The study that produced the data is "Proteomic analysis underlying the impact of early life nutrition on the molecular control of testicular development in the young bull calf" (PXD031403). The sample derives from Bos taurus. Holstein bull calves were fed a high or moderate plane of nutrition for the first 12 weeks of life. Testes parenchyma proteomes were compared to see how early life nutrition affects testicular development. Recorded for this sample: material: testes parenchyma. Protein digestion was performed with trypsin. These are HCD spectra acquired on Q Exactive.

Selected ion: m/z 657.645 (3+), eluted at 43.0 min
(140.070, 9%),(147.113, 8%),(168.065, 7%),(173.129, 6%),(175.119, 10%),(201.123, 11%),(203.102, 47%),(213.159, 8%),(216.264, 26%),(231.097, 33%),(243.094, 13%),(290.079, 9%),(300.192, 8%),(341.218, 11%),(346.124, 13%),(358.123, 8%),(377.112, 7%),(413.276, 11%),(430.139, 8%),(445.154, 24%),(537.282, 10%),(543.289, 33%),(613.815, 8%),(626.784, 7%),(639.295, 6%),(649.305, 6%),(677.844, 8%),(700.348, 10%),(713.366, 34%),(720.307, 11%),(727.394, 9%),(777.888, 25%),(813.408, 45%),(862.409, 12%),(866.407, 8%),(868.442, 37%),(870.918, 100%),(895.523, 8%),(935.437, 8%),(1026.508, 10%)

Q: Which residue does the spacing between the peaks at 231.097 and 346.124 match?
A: That is a gap of 115.027, so it matches aspartate (D) (residue mass 115.027).

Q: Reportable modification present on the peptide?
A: No, none to report.

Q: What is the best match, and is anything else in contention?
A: TEDAEAQREQLYFQSR - almost certain, 99%

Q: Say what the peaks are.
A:
175.119: y1
203.102: a2
231.097: b2
346.124: b3
445.154: internal EDAE
537.282: y4
613.815: y9(2+)
677.844: y10(2+)
700.348: y5
713.366: y11(2+)
777.888: y12(2+)
813.408: y13(2+)
862.409: y14-17(2+)
870.918: y14(2+)
935.437: y15(2+)